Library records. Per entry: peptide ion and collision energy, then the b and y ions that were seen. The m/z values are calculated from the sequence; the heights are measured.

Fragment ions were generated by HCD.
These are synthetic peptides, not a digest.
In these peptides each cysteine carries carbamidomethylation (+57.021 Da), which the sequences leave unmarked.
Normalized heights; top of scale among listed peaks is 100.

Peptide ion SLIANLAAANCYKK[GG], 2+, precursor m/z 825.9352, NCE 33
201.12	79 <b2>
261.16	25 <y1>
314.21	54 <b3>
385.24	20 <b4>
389.25	66 <y2>
499.29	15 <b5>
520.25	2 <y8 2+>
552.31	41 <y3>
612.37	22 <b6>
669.34	1 <y11 2+>
683.41	4 <b7>
712.34	31 <y4>
754.45	2 <b8>
826.39	46 <y5>
897.42	53 <y6>
968.46	85 <y7>
1039.50	100 <y8>
1152.58	29 <y9>
1266.63	28 <y10>
1337.66	27 <y11>
1450.75	4 <y12>

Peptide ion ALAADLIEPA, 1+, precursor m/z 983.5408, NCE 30
185.13	15 <b2>
187.11	23 <y2>
256.17	25 <b3>
327.20	12 <b4>
442.23	72 <b5>
555.31	100 <b6>
668.40	23 <b7>
797.44	8 <b8>

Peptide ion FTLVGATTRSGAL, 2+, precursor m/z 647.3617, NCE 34
132.10	3 <y1>
203.14	2 <y2>
249.12	32 <b2>
362.21	10 <b3>
461.28	1 <b4>
503.29	3 <y5>
604.34	7 <y6>
705.39	16 <y7>
776.43	13 <y8>
833.45	100 <y9>
932.52	39 <y10>
1045.60	14 <y11>
1146.65	2 <y12>

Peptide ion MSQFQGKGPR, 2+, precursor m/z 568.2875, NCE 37
175.12	12 <y1>
219.08	8 <b2>
272.17	8 <y2>
321.69	2 <y6 2+>
329.19	40 <y3>
347.14	13 <b3>
395.22	11 <y7 2+>
404.19	1 <b7 2+>
457.29	11 <y4>
459.25	5 <y8 2+>
494.21	3 <b4>
502.77	23 <y9 2+>
514.31	70 <y5>
642.37	65 <y6>
789.44	100 <y7>
917.50	31 <y8>
1004.53	36 <y9>

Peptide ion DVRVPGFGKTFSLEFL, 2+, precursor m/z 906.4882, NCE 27
132.10	7 <y1>
215.10	5 <b2>
279.17	18 <y2>
371.20	27 <b3>
408.21	5 <y3>
470.27	92 <b4>
521.30	4 <y4>
529.29	3 <b10 2+>
602.83	7 <b11 2+>
608.33	4 <y5>
624.35	12 <b6>
646.34	6 <b12 2+>
702.89	14 <b13 2+>
755.40	5 <y6>
767.41	76 <b14 2+>
771.41	36 <b7>
799.44	10 <y14 2+>
828.44	14 <b8>
840.94	80 <b15 2+>
848.97	100 <y15 2+>
856.45	5 <y7>
956.53	29 <b9>
1041.56	5 <y9>
1057.58	10 <b10>
1204.65	15 <b11>
1291.68	3 <b12>
1342.70	10 <y12>

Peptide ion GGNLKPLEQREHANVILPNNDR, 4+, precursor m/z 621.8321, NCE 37
115.05	2 <b2>
175.12	17 <y1>
229.09	25 <b3>
290.15	1 <y2>
308.15	17 <y5 2+>
342.18	12 <b4>
364.69	2 <y6 2+>
404.19	5 <y3>
453.91	9 <b12 3+>
477.59	8 <b13 3+>
515.60	45 <b14 3+>
516.61	1 <y13 3+>
518.23	14 <y4>
548.63	4 <b15 3+>
602.31	6 <y15 3+>
611.83	5 <b11 2+>
615.28	100 <y5>
672.35	2 <y17 3+>
680.36	17 <b12 2+>
715.88	12 <b13 2+>
728.37	34 <y6>
772.90	37 <b14 2+>
774.41	2 <y13 2+>
809.45	7 <b8>
822.43	15 <b15 2+>
841.45	10 <y7>
878.98	2 <b16 2+>
940.52	2 <y8>

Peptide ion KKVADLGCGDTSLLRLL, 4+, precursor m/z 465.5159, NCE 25
129.10	4 <b2 2+>
132.10	21 <y1>
245.19	4 <y2>
257.69	5 <y4 2+>
271.67	2 <b5 2+>
314.23	13 <y5 2+>
328.21	3 <b6 2+>
348.84	1 <b10 3+>
356.27	1 <b3>
356.72	1 <b7 2+>
357.75	5 <y6 2+>
382.53	7 <b11 3+>
401.29	22 <y3>
408.27	4 <y7 2+>
436.74	4 <b8 2+>
449.23	2 <b13 3+>
514.37	100 <y4>
522.76	35 <b10 2+>
538.96	8 <b15 3+>
542.33	1 <b5>
573.28	23 <b11 2+>
576.65	1 <b16 3+>
616.80	41 <b12 2+>
627.46	41 <y5>
673.34	8 <b13 2+>
714.49	19 <y6>
807.94	1 <b15 2+>
815.53	3 <y7>